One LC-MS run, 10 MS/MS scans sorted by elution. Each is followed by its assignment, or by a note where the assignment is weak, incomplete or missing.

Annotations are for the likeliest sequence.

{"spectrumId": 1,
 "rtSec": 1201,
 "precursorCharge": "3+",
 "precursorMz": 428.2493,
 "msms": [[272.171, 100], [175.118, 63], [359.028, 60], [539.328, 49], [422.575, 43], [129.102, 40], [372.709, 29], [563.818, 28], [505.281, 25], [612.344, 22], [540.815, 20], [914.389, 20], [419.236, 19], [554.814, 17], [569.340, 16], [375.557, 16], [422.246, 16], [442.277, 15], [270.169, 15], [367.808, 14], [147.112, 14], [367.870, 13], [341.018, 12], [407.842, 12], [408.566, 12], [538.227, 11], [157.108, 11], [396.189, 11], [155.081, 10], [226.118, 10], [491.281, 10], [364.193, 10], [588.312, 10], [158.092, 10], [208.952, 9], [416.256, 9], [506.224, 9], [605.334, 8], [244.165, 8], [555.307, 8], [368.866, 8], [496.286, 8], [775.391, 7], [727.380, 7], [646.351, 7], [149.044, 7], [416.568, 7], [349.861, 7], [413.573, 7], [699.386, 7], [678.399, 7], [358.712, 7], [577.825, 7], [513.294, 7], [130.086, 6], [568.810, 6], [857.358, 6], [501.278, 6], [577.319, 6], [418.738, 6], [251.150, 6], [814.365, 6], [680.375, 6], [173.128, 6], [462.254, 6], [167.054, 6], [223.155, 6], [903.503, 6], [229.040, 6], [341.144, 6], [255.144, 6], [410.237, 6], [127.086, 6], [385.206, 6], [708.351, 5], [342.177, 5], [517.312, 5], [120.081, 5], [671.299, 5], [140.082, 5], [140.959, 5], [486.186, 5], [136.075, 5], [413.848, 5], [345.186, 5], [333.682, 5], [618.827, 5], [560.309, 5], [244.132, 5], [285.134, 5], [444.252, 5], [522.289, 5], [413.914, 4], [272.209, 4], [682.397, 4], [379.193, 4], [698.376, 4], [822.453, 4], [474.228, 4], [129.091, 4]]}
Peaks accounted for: 175.118 y1, 442.277 y4, 539.328 y5, 270.169 y5++, 513.294 y10++, 563.818 y11++, 345.186 b3, 444.252 b4, 501.278 b5, 588.312 b6, 372.709 b7++, 505.281 b10++, 554.814 b11++, 157.108 y1-H2O, 158.092 y1-NH3, 678.399 y6-NH3, 822.453 y8-NH3, 555.307 y11-NH3++, 727.380 b7-NH3, 364.193 b7-NH3++, 422.246 precursor-H2O+++, 422.575 precursor-NH3+++
Hits: {"RTSVGSRPPAVR": "99%"}
Elemental formula: C53H95N21O16 | Explained intensity: 33%

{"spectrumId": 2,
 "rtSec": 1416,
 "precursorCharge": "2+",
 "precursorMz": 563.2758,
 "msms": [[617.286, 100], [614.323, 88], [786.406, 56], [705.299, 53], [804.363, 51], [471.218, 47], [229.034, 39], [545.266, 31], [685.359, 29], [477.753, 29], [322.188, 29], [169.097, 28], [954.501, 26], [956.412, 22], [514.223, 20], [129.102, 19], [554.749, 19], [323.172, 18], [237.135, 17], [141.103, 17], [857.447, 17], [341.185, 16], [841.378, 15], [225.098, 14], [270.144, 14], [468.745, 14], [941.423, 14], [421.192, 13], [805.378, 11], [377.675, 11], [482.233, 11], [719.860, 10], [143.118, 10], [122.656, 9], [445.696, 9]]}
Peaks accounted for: 545.266 y5, 705.299 y6, 804.363 y7, 941.423 y8, 471.218 y8++, 322.188 b3
Hits: {"ALHVC(+57.02)PESGR": "90%"}
Elemental formula: C46H76N16O15S | Explained intensity: 24%
Probably mixed in: ATPATAPGTSPR [z=2] - 270.144 b3, 614.323 y6, 685.359 y7, 786.406 y8, 857.447 y9, 954.501 y10

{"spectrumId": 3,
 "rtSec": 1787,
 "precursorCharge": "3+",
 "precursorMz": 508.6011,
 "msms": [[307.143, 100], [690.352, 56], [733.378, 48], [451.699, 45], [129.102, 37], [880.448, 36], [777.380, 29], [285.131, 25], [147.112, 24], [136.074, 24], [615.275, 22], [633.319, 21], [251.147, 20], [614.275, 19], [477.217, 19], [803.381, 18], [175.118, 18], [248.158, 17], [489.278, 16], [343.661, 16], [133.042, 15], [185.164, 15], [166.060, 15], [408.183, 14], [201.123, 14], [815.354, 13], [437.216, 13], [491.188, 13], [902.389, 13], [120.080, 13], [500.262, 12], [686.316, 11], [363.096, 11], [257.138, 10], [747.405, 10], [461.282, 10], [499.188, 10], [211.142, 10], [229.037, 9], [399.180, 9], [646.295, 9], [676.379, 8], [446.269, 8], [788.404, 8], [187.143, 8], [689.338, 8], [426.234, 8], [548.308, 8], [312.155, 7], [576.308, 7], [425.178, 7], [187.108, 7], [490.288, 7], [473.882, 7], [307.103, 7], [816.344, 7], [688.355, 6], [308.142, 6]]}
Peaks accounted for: 175.118 y1, 489.278 y4, 576.308 y5, 633.319 y6, 690.352 y7, 777.380 y8, 251.147 b2, 461.282 b4, 548.308 b5, 676.379 b6, 747.405 b7, 426.234 PLSQ internal
Hits: {"IHPLSQASGGSSNIR": "99%"}
Elemental formula: C63H106N22O22 | Explained intensity: 22%

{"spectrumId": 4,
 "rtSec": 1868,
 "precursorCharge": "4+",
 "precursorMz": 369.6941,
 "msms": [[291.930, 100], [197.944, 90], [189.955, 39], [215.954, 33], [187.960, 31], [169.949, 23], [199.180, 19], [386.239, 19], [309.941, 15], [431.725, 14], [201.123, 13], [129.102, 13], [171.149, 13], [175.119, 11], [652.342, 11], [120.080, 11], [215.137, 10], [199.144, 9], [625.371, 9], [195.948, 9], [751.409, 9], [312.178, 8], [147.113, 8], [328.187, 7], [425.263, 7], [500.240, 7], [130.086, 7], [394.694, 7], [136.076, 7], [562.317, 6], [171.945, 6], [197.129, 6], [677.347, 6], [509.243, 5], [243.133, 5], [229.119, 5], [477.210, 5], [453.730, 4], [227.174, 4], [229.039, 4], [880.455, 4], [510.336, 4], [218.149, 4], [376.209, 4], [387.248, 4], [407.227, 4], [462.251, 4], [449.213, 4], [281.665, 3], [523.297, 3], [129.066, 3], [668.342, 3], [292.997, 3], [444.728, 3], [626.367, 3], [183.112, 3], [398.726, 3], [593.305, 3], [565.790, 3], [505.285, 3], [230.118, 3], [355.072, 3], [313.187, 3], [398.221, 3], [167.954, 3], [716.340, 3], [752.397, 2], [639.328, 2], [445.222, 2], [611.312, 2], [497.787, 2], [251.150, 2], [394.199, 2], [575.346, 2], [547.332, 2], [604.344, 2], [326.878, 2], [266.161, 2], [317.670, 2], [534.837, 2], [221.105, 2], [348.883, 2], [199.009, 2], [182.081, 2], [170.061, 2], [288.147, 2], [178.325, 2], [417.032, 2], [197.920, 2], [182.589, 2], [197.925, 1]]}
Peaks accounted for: 175.119 y1, 312.178 y2, 425.263 y3, 562.317 y4, 281.665 y4++, 677.347 y5, 453.730 y7++, 199.144 b2, 328.187 b3, 394.199 y6-H2O++, 394.694 y6-NH3++, 444.728 y7-H2O++, 445.222 y7-NH3++, 509.243 y8-H2O++, 565.790 y9-H2O++, 171.149 a2
Hits: {"VVELETQDHIHR": "90%"}
Elemental formula: C63H102N20O21 | Explained intensity: 13%

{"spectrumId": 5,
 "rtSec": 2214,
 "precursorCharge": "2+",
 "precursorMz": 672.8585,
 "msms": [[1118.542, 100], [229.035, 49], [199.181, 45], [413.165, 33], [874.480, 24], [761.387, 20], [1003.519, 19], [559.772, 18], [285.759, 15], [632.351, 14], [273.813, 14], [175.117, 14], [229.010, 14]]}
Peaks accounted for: 175.117 y1, 632.351 y5, 761.387 y6, 874.480 y7, 1003.519 y8, 1118.542 y9, 559.772 y9++, 199.181 a2
Hits: {"LIDELENSQKR": "99%"}
Elemental formula: C56H97N17O21 | Explained intensity: 67%

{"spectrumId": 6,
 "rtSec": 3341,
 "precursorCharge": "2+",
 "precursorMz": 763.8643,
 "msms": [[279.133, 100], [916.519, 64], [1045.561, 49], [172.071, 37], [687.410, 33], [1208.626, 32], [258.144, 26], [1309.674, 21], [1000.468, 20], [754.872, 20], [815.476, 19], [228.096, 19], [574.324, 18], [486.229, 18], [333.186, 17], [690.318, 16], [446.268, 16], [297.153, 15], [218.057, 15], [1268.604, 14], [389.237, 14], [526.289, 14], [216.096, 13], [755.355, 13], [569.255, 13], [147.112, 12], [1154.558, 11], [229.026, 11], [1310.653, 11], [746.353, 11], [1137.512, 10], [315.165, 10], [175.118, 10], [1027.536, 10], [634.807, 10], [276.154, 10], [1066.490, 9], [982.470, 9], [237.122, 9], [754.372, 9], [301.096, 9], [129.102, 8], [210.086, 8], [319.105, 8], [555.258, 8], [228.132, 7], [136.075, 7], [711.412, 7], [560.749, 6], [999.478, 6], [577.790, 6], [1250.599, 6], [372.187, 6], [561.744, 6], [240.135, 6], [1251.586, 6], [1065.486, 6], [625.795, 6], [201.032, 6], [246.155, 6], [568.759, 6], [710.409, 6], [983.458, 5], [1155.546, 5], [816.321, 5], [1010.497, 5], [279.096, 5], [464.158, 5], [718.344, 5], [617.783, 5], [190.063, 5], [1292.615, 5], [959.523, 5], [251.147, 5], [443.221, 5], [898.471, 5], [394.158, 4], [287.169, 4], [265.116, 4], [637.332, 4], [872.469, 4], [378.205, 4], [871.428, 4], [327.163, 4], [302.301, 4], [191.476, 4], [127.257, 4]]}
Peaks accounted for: 175.118 y1, 246.155 y2, 333.186 y3, 446.268 y4, 574.324 y5, 687.410 y6, 815.476 y7, 916.519 y8, 1045.561 y9, 1208.626 y10, 1309.674 y11, 218.057 b2, 319.105 b3, 1027.536 y9-H2O, 1292.615 y11-NH3, 301.096 b3-H2O, 464.158 b4-H2O, 190.063 a2, 754.872 precursor-H2O++, 755.355 precursor-NH3++, 394.158 TYE internal, 136.075 Imm-Y
Hits: {"GC(+57.02)TYETQLQLSAR": "99%"}
Elemental formula: C63H103N19O23S | Explained intensity: 37%

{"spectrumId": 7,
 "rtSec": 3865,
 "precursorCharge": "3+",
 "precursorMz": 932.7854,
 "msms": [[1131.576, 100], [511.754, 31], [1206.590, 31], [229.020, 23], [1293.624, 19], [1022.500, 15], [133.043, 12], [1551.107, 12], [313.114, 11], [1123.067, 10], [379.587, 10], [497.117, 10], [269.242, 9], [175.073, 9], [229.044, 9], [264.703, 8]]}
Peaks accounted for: 1022.500 y10, 511.754 y10++, 1206.590 y12, 1293.624 y13, 1131.576 y23++, 175.073 b2, 1123.067 y23-NH3++, 133.043 Imm-C(cam)
Hits: {"SSC(+57.02)SLPPSLTTSTLASPSPPSSGHSTPR": "60%"}

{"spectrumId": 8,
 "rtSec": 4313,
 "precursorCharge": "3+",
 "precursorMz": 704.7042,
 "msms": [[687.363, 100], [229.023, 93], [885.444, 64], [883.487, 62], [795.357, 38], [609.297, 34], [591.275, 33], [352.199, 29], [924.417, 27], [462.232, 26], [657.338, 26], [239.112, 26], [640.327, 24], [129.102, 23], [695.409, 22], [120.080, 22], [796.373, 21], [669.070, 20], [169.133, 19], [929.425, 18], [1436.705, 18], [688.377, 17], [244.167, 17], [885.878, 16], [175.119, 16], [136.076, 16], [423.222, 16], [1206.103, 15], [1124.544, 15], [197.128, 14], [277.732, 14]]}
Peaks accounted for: 244.167 y2, 687.363 y7, 883.487 y9, 239.112 b2, 352.199 b3, 657.338 b6, 885.444 b8, 129.102 y1-H2O, 136.076 Imm-Y
Hits: {"THLAYALDLGSSPVPSSTAPK": "90%"}
Elemental formula: C94H150N24O31 | Explained intensity: 40%

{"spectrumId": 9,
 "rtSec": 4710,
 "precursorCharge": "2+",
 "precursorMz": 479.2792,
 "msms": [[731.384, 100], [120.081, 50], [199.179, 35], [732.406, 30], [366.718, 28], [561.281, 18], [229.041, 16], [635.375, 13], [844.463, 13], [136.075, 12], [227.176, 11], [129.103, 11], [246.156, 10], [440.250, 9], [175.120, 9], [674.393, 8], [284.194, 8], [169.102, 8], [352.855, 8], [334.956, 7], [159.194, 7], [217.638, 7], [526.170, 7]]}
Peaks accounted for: 175.120 y1, 246.156 y2, 561.281 y4, 731.384 y6, 844.463 y7, 227.176 b2, 284.194 b3, 199.179 a2
Hits: {"LLGLWEAR": "99%"}
Elemental formula: C45H72N12O11 | Explained intensity: 48%

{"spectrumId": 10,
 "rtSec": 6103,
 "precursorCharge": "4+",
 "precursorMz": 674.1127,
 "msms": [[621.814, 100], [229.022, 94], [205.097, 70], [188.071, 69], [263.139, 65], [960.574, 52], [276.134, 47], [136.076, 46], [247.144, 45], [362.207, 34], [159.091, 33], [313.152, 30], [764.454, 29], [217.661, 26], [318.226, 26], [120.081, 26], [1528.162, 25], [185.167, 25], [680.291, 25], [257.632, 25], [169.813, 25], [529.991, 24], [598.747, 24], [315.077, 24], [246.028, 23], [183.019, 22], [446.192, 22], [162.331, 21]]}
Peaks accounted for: 764.454 y6, 960.574 y8, 621.814 b12++, 313.152 SQP internal, 136.076 Imm-Y
Hits: {"LALQHGDGHVVDYLSQPVIDYILK": "60%"}

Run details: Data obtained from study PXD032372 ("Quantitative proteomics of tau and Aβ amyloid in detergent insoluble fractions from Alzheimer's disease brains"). The sample comes from Homo sapiens. Sample conditions: material: frontal cortex; clinical group: Alzheimer's disease. Protease for the digest: trypsin. The mass spectrometer used was Orbitrap Eclipse, with HCD as the fragmentation method.